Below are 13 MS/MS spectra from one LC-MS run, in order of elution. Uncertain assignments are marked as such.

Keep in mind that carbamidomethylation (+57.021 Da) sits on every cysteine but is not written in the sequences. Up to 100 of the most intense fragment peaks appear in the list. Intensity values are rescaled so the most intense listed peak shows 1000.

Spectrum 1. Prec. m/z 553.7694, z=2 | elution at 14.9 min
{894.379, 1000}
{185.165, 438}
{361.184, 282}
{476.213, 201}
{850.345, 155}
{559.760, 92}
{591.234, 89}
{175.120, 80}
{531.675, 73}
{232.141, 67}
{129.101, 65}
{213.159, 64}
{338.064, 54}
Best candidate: IVTTTDDEGR
Conf.: very strong, 98%
Bonds covered: 6 of 9; Species: Acanthamoeba castellanii
Interpreted peaks: 175.120: y_1+; 185.165: a_2+; 213.159: b_2+; 232.141: y_2+; 361.184: y_3+; 476.213: y_4+; 591.234: y_5+; 894.379: y_8+

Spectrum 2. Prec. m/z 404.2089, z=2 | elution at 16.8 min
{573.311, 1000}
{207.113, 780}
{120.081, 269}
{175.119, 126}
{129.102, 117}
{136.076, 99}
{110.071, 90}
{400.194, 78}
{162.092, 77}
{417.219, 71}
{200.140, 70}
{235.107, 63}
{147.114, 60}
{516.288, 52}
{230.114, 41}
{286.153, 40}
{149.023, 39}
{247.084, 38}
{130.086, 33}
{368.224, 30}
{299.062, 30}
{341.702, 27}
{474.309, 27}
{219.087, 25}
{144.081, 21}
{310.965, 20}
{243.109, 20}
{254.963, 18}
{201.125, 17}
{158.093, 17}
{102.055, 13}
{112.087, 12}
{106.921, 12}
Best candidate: SFGVNQR
Conf.: moderate, 65%
Competing matches: other (very weak, 35%)
Interpreted peaks: 112.087: imm R-NH3; 120.081: imm F; 158.093: y_1-NH3+; 175.119: y_1+; 207.113: a_2+; 235.107: b_2+; 243.109: internal NQ; 286.153: y_2-NH3+; 400.194: y_3-NH3+; 417.219: y_3+; 516.288: y_4+; 573.311: y_5+

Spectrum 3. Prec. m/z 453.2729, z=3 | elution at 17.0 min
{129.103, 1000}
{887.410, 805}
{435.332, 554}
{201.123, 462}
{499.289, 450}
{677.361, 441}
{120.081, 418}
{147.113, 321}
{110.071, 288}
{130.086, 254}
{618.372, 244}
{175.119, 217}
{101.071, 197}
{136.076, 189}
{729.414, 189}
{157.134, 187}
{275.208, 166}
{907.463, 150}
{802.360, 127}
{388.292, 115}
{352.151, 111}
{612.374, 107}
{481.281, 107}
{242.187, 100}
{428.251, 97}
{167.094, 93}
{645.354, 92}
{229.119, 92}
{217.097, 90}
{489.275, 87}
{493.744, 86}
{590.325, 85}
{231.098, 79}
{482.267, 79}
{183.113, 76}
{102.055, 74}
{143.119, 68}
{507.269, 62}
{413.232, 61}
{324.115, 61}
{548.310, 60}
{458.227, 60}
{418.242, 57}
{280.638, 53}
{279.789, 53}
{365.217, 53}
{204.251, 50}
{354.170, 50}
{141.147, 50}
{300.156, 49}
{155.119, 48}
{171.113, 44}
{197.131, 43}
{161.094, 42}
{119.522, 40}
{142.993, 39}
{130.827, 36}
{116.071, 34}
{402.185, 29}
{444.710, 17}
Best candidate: KAVEAIQTEIKK
Conf.: very strong, 99%
Bonds covered: 6 of 11
Interpreted peaks: 101.071: imm Q; 102.055: imm E; 129.103: y_1-H2O+; 130.086: y_1-NH3+; 147.113: y_1+; 183.113: b_2-NH3+; 275.208: y_2+; 300.156: internal AVE; 388.292: y_3+; 428.251: b_4+; 481.281: b_5-H2O+; 499.289: b_5+; 612.374: b_6+; 729.414: y_6-NH3+

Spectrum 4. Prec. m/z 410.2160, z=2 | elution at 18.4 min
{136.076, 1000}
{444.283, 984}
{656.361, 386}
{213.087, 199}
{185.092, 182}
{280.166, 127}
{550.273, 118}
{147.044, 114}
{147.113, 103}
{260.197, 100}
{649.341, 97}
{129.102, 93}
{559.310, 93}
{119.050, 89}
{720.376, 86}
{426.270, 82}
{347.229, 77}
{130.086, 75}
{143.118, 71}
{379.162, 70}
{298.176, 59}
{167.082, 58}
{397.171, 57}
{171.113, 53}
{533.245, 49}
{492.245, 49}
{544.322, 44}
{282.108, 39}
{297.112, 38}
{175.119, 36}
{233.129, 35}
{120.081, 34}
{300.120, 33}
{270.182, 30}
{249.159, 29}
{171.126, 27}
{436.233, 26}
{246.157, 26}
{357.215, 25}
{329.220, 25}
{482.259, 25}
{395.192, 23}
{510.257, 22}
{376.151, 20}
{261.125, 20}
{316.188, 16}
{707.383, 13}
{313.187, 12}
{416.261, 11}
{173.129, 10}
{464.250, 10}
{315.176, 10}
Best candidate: YPDPSIK
Conf.: strong, 95%
Bonds covered: 6 of 6; Species: Acanthamoeba castellanii
Interpreted peaks: 129.102: y_1-H2O+; 130.086: y_1-NH3+; 136.076: imm Y; 147.113: y_1+; 167.082: internal PS-H2O; 185.092: internal PS; 213.087: internal PD; 233.129: a_2+; 260.197: y_2+; 261.125: b_2+; 280.166: internal PSI-H2O; 282.108: internal DPS-H2O; 298.176: internal PSI; 300.120: internal DPS; 329.220: y_3-H2O+; 347.229: y_3+; 376.151: b_3+; 397.171: internal PDPS; 426.270: y_4-H2O+; 444.283: y_4+; 510.257: internal PDPSI; 559.310: y_5+; 656.361: y_6+

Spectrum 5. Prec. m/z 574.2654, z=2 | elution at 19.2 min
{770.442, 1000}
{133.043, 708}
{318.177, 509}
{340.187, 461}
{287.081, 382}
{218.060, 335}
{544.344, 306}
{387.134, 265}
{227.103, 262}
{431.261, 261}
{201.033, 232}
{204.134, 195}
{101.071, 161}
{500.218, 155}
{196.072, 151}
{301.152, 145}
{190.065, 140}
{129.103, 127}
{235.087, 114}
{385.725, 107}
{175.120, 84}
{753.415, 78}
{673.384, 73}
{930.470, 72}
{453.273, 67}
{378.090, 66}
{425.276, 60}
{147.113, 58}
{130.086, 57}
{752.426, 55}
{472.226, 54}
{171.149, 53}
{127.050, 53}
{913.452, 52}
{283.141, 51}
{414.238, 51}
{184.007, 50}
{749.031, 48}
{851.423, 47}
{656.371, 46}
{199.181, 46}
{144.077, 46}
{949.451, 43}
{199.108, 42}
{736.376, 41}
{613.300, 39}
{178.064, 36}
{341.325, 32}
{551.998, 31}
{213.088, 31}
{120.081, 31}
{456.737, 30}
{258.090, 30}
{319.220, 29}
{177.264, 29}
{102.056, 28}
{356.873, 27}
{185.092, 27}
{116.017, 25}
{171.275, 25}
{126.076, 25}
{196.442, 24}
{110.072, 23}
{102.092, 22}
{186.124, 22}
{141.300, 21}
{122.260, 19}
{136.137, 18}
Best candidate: GCCPELINGK
Conf.: very strong, 99%
Bonds covered: 8 of 9
Interpreted peaks: 102.056: imm E; 129.103: y_1-H2O+; 130.086: y_1-NH3+; 133.043: imm C(cam); 147.113: y_1+; 186.124: y_2-H2O+; 190.065: a_2+; 199.108: internal PE-CO; 204.134: y_2+; 218.060: b_2+; 227.103: internal PE; 258.090: internal CP; 301.152: y_3-NH3+; 318.177: y_3+; 340.187: internal PEL; 378.090: b_3+; 385.725: y_7++; 387.134: internal CPE; 414.238: y_4-NH3+; 431.261: y_4+; 453.273: internal PELI; 456.737: y_8-H2O++; 500.218: internal CPEL; 544.344: y_5+; 673.384: y_6+; 752.426: y_7-H2O+; 753.415: y_7-NH3+; 770.442: y_7+; 913.452: y_8-NH3+; 930.470: y_8+

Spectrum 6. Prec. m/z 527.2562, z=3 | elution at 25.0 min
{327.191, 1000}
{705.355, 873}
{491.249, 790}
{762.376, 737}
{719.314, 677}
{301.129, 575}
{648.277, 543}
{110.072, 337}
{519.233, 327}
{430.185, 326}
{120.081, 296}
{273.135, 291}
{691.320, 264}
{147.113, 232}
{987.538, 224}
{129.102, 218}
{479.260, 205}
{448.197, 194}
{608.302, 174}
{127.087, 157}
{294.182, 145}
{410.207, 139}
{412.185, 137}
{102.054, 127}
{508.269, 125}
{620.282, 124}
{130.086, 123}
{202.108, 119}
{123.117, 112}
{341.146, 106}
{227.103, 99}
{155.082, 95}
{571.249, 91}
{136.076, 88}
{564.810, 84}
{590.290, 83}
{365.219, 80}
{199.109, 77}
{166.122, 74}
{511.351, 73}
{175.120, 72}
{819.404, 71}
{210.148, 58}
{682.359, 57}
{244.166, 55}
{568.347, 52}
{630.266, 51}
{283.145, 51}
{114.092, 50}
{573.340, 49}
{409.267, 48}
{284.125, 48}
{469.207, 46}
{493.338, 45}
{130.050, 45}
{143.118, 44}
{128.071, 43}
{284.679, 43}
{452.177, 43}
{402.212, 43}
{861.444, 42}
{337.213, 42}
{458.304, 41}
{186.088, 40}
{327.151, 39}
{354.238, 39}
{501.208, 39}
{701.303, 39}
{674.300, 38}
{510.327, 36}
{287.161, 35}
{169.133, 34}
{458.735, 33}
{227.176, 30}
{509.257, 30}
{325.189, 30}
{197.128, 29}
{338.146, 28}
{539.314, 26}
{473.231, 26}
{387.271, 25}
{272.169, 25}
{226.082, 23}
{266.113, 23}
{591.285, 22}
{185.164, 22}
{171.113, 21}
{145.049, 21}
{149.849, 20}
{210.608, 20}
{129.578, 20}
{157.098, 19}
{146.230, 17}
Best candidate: HYFAEAVGPENAFK
Conf.: very strong, 99%
Bonds covered: 12 of 13; Species: Acanthamoeba castellanii
Interpreted peaks: 102.054: imm E; 110.072: imm H; 120.081: imm F; 127.087: internal GP-CO; 129.102: y_1-H2O+; 130.086: y_1-NH3+; 136.076: imm Y; 143.118: internal AV-CO; 147.113: y_1+; 155.082: internal GP; 157.098: internal VG; 171.113: internal AV; 186.088: internal NA; 199.109: internal PE-CO; 227.103: internal PE; 266.113: internal GPE-H2O; 273.135: a_2+; 284.125: internal GPE; 294.182: y_2+; 301.129: b_2+; 325.189: internal AVGP; 341.146: internal PEN; 365.219: y_3+; 412.185: internal PENA; 430.185: b_3-H2O+; 448.197: b_3+; 479.260: y_4+; 519.233: b_4+; 590.290: y_5-H2O+; 608.302: y_5+; 620.282: a_5+; 630.266: b_5-H2O+; 648.277: b_5+; 691.320: a_6+; 701.303: b_6-H2O+; 705.355: y_6+; 719.314: b_6+; 762.376: y_7+; 861.444: y_8+

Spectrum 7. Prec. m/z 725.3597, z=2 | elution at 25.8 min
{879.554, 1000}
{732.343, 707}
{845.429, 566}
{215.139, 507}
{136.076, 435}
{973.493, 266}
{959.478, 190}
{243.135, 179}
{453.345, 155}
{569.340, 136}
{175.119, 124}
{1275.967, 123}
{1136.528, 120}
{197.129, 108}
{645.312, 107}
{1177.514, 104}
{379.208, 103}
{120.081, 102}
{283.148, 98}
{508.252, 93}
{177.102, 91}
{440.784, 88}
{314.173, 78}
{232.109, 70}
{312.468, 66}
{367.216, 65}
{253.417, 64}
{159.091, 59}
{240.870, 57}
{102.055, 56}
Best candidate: ELAYQISHEFGR
Conf.: very strong, 99%
Bonds covered: 9 of 11; Species: Acanthamoeba castellanii
Interpreted peaks: 102.055: a_1+; 120.081: imm F; 136.076: imm Y; 175.119: y_1+; 215.139: a_2+; 243.135: b_2+; 314.173: b_3+; 379.208: y_3+; 508.252: y_4+; 645.312: y_5+; 732.343: y_6+; 845.429: y_7+; 973.493: y_8+

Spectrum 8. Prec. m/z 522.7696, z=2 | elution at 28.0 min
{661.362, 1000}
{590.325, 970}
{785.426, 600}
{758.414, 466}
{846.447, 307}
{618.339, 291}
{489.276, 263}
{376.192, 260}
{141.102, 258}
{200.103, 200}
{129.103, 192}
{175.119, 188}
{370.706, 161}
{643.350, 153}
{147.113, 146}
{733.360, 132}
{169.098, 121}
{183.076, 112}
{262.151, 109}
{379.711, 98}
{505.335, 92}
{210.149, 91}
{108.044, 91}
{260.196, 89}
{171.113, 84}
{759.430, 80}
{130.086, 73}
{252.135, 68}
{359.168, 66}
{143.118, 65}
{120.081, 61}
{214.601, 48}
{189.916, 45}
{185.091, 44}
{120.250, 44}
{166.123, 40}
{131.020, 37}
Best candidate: unknown

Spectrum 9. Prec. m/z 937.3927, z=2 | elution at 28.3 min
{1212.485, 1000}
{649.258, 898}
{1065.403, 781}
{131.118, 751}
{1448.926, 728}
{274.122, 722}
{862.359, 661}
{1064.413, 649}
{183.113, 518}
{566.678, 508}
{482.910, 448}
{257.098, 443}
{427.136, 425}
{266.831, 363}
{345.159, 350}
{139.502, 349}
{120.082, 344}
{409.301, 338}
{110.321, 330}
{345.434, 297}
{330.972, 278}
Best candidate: LCANGFFSDVNGCCPR
Conf.: strong, 90%
Bonds covered: 5 of 15
Interpreted peaks: 120.082: imm F; 274.122: b_2+; 345.159: b_3+; 649.258: y_5+; 862.359: y_7+; 1064.413: y_9+

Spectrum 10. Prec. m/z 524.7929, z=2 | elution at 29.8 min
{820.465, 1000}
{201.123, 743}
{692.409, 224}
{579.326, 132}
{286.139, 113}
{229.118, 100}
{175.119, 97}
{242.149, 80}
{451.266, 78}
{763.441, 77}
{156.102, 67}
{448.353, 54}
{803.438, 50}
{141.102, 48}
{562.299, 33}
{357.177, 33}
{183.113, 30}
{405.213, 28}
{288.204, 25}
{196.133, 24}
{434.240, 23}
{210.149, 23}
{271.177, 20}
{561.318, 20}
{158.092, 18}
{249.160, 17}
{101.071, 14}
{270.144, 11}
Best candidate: DIGALQYLR
Conf.: very strong, 99%
Bonds covered: 7 of 8; Species: Acanthamoeba castellanii
Interpreted peaks: 101.071: imm Q; 158.092: y_1-NH3+; 175.119: y_1+; 201.123: a_2+; 229.118: b_2+; 242.149: internal LQ; 271.177: y_2-NH3+; 286.139: b_3+; 288.204: y_2+; 357.177: b_4+; 405.213: internal LQY; 434.240: y_3-NH3+; 451.266: y_3+; 561.318: y_4-H2O+; 562.299: y_4-NH3+; 579.326: y_4+; 692.409: y_5+; 763.441: y_6+; 803.438: y_7-NH3+; 820.465: y_7+

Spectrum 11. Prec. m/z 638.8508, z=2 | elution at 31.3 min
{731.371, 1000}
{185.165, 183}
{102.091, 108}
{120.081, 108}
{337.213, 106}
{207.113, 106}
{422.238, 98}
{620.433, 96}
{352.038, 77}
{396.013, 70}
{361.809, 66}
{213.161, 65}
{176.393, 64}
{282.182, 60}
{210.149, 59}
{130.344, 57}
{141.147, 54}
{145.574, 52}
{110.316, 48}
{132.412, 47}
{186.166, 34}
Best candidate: VLSFVPPDGAFK
Conf.: moderate, 75%
Competing matches: other (very weak, 25%)
Interpreted peaks: 120.081: imm F; 185.165: a_2+; 186.166: a_2+ iso1; 213.161: b_2+; 282.182: b_3-H2O+; 422.238: y_4+; 731.371: y_7+

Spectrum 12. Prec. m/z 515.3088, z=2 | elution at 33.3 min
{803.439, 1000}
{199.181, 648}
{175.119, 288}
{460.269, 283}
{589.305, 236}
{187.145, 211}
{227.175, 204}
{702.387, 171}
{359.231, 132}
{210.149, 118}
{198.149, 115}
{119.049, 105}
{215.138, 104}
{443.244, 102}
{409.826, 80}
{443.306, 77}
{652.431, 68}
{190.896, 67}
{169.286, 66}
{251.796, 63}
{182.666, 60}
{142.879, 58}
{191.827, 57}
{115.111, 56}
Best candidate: LLTLEWVR
Conf.: strong, 95%
Bonds covered: 5 of 7; Species: Acanthamoeba castellanii
Interpreted peaks: 175.119: y_1+; 187.145: internal LT-CO; 199.181: a_2+; 215.138: internal LT; 227.175: b_2+; 443.244: y_3-NH3+; 460.269: y_3+; 589.305: y_4+; 702.387: y_5+; 803.439: y_6+

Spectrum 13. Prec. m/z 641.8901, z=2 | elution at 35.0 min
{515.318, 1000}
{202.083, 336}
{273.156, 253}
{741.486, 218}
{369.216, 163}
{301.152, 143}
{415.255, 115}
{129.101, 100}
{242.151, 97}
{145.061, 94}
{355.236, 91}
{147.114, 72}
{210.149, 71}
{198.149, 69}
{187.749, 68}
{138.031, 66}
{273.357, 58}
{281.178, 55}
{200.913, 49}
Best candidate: SGGVLQLLPSALK
Conf.: strong, 95%
Bonds covered: 6 of 12; Species: Acanthamoeba castellanii
Interpreted peaks: 145.061: b_2+; 147.114: y_1+; 202.083: b_3+; 242.151: internal LQ; 273.156: a_4+; 301.152: b_4+; 355.236: internal LQL; 369.216: internal LPSA; 515.318: y_5+; 741.486: y_7+

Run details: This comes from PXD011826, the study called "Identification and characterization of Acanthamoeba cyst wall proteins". The sample was sourced from Acanthamoeba castellanii str. Neff. Cysts bead-beaten, cyst walls purified on Percoll gradient and membrane filtration, reduced, alkylated, trypsin or chymotrypsin digestion; C18 nanoUPLC, 2-40% ACN gradient 40 or 90 min, Q Exactive or Q Exactive HF, data-dependent. Conditions of this sample: strain: Neff; material: purified mature cyst walls. Cleavage enzyme: trypsin.